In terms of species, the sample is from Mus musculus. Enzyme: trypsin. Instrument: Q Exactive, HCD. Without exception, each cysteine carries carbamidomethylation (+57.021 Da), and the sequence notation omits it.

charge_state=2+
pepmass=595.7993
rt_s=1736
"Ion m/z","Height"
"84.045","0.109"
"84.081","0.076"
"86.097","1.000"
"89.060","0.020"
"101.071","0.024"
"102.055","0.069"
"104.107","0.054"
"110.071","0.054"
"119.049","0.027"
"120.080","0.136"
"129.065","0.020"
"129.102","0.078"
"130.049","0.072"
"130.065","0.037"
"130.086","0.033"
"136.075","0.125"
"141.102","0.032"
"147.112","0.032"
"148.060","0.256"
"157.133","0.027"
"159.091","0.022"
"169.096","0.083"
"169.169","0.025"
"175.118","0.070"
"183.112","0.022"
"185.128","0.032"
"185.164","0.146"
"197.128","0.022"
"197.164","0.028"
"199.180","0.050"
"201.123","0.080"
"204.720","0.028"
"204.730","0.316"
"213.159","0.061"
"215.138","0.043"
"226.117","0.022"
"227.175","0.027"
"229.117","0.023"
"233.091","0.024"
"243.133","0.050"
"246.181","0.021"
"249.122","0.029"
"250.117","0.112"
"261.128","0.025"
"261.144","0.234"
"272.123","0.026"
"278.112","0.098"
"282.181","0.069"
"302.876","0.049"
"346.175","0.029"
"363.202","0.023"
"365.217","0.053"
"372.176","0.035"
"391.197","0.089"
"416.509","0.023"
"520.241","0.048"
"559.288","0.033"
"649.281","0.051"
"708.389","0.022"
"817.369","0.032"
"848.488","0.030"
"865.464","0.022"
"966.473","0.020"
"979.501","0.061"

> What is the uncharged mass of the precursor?
1189.584 Da, found by subtracting 1.00728 from the m/z and multiplying the difference by 2.

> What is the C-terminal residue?
Glutamate [E].

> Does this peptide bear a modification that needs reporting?
Yes, it has deamidation on Q5.

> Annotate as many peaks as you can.
148.060 (y1 +E) | 261.144 (y2 +L) | 278.112 (b2 +NY) | 391.197 (b3 +L) | 520.241 (b4 +E) | 649.281 (b5 +Q[Deamidated]) | 817.369 (b7 +PA) | 130.049 (y1-H2O) | 243.133 (y2-H2O) | 250.117 (a2) | 363.202 (a3) | 141.102 (int. PA-CO) | 157.133 (int. AI-CO) | 169.096 (int. PA) | 185.128 (int. AI) | 199.180 (int. IL-CO) | 227.175 (int. IL) | 282.181 (int. PAI) | 372.176 (int. LEQ[Deamidated]) | 84.045 (Imm-E-H2O) | 86.097 (Imm-L/I) | 102.055 (Imm-E) | 136.075 (Imm-Y)

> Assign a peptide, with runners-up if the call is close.
NYLEQ[Deamidated]PAILE
Estimated confidence: firm

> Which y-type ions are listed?
y1 and y2.